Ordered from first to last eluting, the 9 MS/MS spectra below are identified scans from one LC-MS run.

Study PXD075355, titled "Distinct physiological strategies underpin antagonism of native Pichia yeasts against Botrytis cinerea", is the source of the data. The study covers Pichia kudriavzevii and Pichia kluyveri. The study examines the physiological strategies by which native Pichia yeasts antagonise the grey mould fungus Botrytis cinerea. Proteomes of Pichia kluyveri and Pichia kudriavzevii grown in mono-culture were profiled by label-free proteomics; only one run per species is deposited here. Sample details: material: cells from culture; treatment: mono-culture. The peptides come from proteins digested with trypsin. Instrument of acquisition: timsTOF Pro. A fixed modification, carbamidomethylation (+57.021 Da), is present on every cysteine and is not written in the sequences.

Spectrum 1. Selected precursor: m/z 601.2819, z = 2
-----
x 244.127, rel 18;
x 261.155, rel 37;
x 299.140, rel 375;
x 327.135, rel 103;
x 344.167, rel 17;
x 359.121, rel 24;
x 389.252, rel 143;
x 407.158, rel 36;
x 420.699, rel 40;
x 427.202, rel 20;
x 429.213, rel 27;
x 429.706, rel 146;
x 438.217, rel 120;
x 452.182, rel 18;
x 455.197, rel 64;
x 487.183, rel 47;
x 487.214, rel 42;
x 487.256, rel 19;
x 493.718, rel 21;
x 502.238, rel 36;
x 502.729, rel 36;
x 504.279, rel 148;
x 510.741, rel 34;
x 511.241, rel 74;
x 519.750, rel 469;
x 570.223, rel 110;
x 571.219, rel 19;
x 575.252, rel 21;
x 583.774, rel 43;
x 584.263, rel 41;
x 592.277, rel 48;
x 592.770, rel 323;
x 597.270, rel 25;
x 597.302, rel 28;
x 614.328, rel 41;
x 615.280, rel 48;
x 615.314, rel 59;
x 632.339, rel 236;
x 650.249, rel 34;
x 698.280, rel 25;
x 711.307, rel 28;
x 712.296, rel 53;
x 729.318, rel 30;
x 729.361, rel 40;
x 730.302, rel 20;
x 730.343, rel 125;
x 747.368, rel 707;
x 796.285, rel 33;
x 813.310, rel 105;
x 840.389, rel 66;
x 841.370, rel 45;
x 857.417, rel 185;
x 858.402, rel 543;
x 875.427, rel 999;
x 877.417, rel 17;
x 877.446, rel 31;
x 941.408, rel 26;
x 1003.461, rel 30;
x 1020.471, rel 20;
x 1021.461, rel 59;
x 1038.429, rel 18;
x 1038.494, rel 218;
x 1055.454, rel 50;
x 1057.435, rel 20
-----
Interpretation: YYQDQDKNK
Est. probability: 0.99
Competing matches: none in contention
Modifications: none; Precursor error: +6.8 ppm; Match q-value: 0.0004
Peaks accounted for: 875.427 is y7; 747.368 is y6; 858.402 is y7-NH3; 519.750 is y8^2; 299.140 is a2; 592.770 is parent-NH3^2; 632.339 is y5; 1038.494 is y8; 857.417 is y7-H2O; 504.279 is y4; 429.706 is y7-NH3^2; 389.252 is y3; 730.343 is y6-NH3; 438.217 is y7^2; 570.223 is b4; 813.310 is b6; 327.135 is b2; 511.241 is y8-NH3^2; 455.197 is b3; 615.314 is y5-NH3; 1021.461 is y8-NH3; 1055.454 is b8; 592.277 is parent-H2O^2; 487.183 is int(QDQD); 487.214 is int(DQDK); 614.328 is y5-H2O; 729.361 is y6-H2O; 261.155 is y2; 407.158 is int(YQD); 510.741 is y8-H2O^2; 796.285 is b6-NH3; 429.213 is y7-H2O^2; 941.408 is b7; 698.280 is b5; 359.121 is int(DQD); 427.202 is a3; 1020.471 is y8-H2O; 487.256 is y4-NH3; 244.127 is y2-NH3; 1038.429 is b8-NH3

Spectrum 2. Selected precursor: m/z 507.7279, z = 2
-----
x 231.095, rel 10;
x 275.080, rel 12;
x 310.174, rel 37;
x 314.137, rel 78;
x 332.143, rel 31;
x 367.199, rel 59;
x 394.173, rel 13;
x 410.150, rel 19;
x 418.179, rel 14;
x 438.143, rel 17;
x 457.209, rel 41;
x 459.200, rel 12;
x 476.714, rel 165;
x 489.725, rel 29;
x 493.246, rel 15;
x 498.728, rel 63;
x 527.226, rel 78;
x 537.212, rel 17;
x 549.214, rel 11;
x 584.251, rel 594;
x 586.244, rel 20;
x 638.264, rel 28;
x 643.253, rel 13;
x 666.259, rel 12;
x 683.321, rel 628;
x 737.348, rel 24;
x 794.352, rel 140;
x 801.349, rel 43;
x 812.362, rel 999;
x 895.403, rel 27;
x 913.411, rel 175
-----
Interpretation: TTEVGCGYK
Est. probability: 0.90
Competing matches: none in contention
Modifications: only the fixed ones; Precursor error: -7.4 ppm; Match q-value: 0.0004
Peaks accounted for: 812.362 is y7; 683.321 is y6; 584.251 is y5; 913.411 is y8; 794.352 is y7-H2O; 314.137 is b3-H2O; 527.226 is y4; 498.728 is parent-H2O^2; 367.199 is y3; 457.209 is y8^2; 310.174 is y2; 332.143 is b3; 895.403 is y8-H2O; 438.143 is int(GCGY); 275.080 is int(GCG)

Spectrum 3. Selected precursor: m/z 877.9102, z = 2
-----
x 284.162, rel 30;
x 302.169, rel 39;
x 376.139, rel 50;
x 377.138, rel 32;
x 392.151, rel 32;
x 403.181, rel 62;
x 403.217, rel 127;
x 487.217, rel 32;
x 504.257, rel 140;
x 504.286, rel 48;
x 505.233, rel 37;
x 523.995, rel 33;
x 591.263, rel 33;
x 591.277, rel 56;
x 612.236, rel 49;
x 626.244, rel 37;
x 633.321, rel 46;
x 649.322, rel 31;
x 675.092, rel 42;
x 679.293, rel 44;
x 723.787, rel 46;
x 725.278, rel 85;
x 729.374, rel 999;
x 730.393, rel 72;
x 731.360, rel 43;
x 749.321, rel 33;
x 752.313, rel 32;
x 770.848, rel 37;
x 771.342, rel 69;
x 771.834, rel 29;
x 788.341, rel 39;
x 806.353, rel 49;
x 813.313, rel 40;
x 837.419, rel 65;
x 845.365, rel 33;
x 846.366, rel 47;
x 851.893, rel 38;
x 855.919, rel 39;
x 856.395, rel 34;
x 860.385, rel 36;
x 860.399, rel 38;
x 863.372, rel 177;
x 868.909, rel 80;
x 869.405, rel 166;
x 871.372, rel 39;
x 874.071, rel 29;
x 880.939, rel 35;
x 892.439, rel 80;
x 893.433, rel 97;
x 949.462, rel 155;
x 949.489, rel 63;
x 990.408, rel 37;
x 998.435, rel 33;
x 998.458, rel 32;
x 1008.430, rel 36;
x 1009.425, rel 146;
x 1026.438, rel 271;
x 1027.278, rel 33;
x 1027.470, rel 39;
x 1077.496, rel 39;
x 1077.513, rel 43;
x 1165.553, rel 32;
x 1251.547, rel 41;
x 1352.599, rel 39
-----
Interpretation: TLSSDSSQGYPQTPMR
Est. probability: 0.99
Competing matches: none in contention
Modifications: none; Precursor error: +6.7 ppm; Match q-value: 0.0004
Peaks accounted for: 729.374 is y6; 1026.438 is b10; 863.372 is b9; 869.405 is parent-NH3^2; 949.462 is y8; 1009.425 is b10-NH3; 504.257 is y4; 403.217 is y3; 868.909 is parent-H2O^2; 892.439 is y7; 403.181 is int(LSSD); 806.353 is b8; 1077.513 is y9; 1251.547 is b12; 1352.599 is b13; 788.341 is b8-H2O; 302.169 is b3; 770.848 is y14^2; 1008.430 is b10-H2O; 845.365 is b9-H2O; 591.263 is b6; 284.162 is b3-H2O

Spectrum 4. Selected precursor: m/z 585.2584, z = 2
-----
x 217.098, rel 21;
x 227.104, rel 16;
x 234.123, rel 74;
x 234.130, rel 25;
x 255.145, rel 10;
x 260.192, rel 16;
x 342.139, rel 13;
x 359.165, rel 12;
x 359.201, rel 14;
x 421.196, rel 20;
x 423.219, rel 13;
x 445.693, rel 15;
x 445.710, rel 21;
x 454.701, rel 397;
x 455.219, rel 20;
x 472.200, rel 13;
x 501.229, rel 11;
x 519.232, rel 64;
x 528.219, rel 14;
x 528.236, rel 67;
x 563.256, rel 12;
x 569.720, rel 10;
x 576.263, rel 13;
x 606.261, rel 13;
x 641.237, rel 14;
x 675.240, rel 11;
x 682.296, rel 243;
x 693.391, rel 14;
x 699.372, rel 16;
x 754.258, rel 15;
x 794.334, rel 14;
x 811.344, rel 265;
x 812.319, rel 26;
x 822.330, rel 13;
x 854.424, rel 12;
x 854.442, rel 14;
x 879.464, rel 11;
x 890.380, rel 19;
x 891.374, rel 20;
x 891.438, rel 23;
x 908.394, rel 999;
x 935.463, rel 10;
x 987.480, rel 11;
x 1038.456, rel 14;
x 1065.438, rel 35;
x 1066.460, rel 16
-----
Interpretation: NFPEYCSPR
Est. probability: 0.99
Competing matches: none in contention
Modifications: only the fixed ones; Precursor error: +4.4 ppm; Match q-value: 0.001
Peaks accounted for: 908.394 is y7; 454.701 is y7^2; 811.344 is y6; 682.296 is y5; 234.123 is a2; 528.236 is y8^2; 519.232 is y4; 891.374 is y7-NH3; 890.380 is y7-H2O; 227.104 is int(PE); 445.693 is y7-H2O^2; 359.201 is y3; 342.139 is b3-NH3; 359.165 is b3; 501.229 is y4-H2O; 255.145 is y2-NH3

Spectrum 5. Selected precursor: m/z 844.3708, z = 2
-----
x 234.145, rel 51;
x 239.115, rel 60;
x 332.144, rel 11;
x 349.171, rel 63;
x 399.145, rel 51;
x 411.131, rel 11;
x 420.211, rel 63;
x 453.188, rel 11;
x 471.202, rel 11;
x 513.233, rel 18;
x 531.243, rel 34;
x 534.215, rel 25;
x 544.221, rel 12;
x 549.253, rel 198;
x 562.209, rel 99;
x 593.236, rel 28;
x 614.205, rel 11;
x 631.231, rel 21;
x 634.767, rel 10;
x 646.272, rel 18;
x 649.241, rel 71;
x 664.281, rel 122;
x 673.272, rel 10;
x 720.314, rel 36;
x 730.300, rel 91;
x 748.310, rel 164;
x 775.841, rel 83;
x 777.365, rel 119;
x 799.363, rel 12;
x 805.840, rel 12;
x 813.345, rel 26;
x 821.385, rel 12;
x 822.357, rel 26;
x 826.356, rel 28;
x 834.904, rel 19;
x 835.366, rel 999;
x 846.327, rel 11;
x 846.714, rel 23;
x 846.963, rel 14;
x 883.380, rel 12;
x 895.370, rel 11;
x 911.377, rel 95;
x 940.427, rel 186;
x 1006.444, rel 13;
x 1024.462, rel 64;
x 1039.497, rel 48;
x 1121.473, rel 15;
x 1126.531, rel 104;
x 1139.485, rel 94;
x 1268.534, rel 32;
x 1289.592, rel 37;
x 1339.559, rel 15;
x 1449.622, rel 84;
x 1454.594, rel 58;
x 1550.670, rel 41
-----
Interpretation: HTCYSVYLDEADSK
Est. probability: 0.99
Competing matches: none in contention
Modifications: only the fixed ones; Precursor error: +4.4 ppm; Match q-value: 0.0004
Peaks accounted for: 835.366 is parent-H2O^2; 549.253 is y5; 940.427 is y8; 748.310 is b6; 664.281 is y6; 777.365 is y7; 1126.531 is y10; 562.209 is b4; 911.377 is b7; 1139.485 is b9; 730.300 is b6-H2O; 1449.622 is y12; 775.841 is y13^2; 649.241 is b5; 1024.462 is b8; 420.211 is y4; 349.171 is y3; 239.115 is b2; 1454.594 is b12; 234.145 is y2; 399.145 is b3; 1039.497 is y9; 1550.670 is y13; 1289.592 is y11; 720.314 is a6; 531.243 is y5-H2O; 1268.534 is b10; 534.215 is a4; 631.231 is b5-H2O; 646.272 is y6-H2O; 513.233 is int(YSVY); 1339.559 is b11; 1121.473 is b9-H2O; 1006.444 is b8-H2O; 883.380 is a7; 411.131 is int(CYS); 332.144 is y3-NH3; 634.767 is b10^2

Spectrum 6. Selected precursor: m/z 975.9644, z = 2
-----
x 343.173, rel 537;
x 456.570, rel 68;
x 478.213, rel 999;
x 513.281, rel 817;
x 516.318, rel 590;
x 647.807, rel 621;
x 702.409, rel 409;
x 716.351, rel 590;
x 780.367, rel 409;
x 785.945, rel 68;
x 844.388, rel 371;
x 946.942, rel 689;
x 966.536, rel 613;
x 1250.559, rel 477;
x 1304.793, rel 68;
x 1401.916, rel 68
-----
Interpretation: RADGISDEEFEWIQQK
Est. probability: 0.90
Competing matches: none in contention
Modifications: none; Precursor error: +1.2 ppm; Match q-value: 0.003
Peaks accounted for: 478.213 is b9-H2O^2; 513.281 is b5; 516.318 is y4; 343.173 is b3; 844.388 is b8

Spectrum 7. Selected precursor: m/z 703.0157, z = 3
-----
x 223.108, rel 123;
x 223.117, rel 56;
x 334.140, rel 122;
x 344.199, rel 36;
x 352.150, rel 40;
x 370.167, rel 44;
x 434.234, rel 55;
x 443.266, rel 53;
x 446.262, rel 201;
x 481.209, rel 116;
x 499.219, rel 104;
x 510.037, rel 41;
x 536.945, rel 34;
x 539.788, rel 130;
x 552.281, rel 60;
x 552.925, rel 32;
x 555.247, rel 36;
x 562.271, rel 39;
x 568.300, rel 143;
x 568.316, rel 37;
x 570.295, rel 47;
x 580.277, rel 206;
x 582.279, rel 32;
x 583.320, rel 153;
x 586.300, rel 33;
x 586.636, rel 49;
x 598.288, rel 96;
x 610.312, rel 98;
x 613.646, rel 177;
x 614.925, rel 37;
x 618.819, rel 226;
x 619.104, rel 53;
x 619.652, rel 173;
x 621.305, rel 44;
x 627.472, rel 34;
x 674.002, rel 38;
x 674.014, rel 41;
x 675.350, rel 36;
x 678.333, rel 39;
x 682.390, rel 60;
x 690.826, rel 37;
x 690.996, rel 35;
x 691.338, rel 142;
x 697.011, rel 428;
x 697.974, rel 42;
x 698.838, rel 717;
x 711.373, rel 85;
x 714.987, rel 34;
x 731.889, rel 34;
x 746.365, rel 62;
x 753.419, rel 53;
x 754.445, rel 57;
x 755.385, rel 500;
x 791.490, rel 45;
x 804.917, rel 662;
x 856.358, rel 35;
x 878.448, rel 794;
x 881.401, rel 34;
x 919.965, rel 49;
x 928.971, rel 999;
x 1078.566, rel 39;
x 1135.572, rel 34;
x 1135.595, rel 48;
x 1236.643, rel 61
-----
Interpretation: SYTFVLCTGPNNAVHGLEK
Est. probability: 0.99
Competing matches: none in contention
Modifications: only the fixed ones; Precursor error: +2.3 ppm; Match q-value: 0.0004
Peaks accounted for: 928.971 is y17^2; 878.448 is y16^2; 698.838 is y13^2; 804.917 is y15^2; 755.385 is y14^2; 697.011 is parent-H2O^3; 618.819 is y12^2; 580.277 is b5-H2O; 446.262 is y4; 619.652 is y17^3; 583.320 is y5; 568.300 is y11^2; 539.788 is y10^2; 223.108 is a2; 334.140 is b3-H2O; 481.209 is b4-H2O; 499.219 is b4; 610.312 is y12-NH3^2; 598.288 is b5; 711.373 is b6; 746.365 is y14-H2O^2; 1236.643 is y12; 682.390 is y6; 434.234 is y8^2; 753.419 is y7; 919.965 is y17-H2O^2; 1135.595 is y11; 570.295 is a5; 352.150 is b3; 1078.566 is y10; 674.002 is y18^3

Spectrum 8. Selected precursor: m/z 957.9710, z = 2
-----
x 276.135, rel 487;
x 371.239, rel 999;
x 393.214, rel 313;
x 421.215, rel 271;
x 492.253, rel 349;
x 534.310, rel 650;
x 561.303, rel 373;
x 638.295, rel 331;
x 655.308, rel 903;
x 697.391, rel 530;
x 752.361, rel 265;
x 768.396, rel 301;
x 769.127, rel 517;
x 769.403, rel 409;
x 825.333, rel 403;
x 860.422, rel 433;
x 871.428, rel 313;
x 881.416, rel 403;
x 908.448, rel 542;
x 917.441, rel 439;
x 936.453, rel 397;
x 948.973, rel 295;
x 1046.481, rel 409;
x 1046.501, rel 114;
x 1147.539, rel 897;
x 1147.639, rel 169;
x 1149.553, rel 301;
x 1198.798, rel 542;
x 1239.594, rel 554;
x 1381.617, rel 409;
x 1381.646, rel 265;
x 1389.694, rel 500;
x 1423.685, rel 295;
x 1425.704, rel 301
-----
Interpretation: VTGYAYLTEGYYYPVR
Est. probability: 0.99
Competing matches: none in contention
Modifications: none; Precursor error: +3.9 ppm; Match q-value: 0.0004
Peaks accounted for: 371.239 is y3; 655.308 is b6; 1147.539 is y9; 534.310 is y4; 908.448 is y15^2; 917.441 is y7; 860.422 is y6; 1381.617 is b12; 492.253 is b5; 393.214 is a4; 768.396 is b7; 948.973 is parent-H2O^2; 1423.685 is y11; 421.215 is b4; 1046.501 is y8

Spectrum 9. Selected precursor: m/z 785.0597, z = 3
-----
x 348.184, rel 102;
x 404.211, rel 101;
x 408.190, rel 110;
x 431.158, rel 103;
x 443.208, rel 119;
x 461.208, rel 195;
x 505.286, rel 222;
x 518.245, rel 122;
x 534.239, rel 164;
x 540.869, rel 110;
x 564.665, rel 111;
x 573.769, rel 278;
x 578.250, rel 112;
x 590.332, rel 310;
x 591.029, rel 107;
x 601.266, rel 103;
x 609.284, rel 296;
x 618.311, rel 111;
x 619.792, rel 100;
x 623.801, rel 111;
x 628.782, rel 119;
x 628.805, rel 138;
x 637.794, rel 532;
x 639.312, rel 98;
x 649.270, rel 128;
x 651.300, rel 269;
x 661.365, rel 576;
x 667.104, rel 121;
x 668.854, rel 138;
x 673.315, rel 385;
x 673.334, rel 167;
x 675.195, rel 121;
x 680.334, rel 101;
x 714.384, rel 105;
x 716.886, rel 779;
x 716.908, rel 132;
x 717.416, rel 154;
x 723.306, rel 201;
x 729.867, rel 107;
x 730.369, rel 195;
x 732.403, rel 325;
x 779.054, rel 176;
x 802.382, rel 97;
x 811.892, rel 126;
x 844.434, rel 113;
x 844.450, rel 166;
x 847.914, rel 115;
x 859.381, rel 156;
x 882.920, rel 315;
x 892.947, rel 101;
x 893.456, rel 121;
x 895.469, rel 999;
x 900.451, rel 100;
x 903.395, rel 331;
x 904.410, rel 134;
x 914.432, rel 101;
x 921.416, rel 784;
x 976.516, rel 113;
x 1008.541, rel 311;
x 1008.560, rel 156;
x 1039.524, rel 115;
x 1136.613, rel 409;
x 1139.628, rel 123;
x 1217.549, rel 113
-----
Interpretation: QFQFDGPTPQAGAIYAAGWSIK
Est. probability: 0.90
Competing matches: none in contention
Modifications: none; Precursor error: +1.4 ppm; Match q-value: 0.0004; Source protein: Cell wall protein PIR5 (BOH78_2721, A0A099P456)
Peaks accounted for: 895.469 is y8; 921.416 is b8; 716.886 is y14^2; 661.365 is y6; 1136.613 is y11; 903.395 is b8-H2O; 732.403 is y7; 590.332 is y5; 723.306 is b6; 779.054 is parent-H2O^3; 844.450 is y17^2; 534.239 is b4-NH3; 1008.560 is y9; 649.270 is b5-NH3; 893.456 is y18-NH3^2; 1039.524 is y20^2; 1217.549 is b11; 714.384 is y7-H2O; 892.947 is y18-H2O^2